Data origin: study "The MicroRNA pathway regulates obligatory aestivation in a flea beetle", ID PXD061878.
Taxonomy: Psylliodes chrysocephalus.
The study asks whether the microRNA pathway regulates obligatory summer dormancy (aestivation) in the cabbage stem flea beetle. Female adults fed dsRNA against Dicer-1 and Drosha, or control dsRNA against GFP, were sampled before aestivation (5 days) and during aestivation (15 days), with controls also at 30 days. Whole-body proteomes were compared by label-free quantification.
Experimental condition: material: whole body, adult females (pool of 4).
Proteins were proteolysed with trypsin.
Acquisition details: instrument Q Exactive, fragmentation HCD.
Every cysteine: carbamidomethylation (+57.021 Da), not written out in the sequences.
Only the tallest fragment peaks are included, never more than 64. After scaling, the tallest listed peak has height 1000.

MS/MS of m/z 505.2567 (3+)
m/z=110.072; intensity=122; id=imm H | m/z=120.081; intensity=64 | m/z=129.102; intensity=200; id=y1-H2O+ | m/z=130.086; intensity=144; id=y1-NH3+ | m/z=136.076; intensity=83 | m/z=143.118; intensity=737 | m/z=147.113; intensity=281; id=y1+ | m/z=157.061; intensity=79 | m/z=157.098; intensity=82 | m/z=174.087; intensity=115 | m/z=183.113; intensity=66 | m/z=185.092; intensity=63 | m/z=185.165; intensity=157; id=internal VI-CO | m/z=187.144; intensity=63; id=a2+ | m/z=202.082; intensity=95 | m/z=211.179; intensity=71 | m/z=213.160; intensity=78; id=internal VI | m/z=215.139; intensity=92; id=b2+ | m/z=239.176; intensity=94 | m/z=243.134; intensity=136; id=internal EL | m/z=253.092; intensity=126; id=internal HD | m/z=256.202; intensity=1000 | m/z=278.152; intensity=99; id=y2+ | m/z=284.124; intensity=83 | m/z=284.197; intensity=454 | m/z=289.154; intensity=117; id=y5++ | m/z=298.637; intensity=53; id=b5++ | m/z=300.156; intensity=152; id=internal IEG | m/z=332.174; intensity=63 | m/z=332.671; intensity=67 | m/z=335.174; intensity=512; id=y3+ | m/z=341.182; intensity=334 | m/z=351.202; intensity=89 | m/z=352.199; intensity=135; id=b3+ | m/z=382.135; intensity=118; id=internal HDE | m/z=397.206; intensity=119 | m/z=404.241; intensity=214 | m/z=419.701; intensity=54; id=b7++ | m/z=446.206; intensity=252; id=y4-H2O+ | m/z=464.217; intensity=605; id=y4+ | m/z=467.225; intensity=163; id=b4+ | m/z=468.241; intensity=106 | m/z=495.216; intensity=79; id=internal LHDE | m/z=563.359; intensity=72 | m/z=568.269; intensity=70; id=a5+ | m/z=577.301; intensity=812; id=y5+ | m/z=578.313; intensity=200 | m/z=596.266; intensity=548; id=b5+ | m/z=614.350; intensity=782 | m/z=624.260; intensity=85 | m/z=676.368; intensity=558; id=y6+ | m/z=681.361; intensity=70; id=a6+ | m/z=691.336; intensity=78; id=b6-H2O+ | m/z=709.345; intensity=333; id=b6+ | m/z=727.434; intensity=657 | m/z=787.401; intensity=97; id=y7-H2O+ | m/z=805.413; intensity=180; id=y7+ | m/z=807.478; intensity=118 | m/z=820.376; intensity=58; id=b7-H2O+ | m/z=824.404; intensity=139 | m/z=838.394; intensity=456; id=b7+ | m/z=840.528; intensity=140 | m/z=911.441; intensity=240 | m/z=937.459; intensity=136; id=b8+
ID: TLHDELEVIEGMK - 99%
Modified residues: none | Chemical formula: C65H108N16O23S | Theoretical neutral mass: 1512.7494 Da | Share of listed intensity explained: 52% | Organism: Psylliodes chrysocephalus | Stretches of unproven order: T1-L2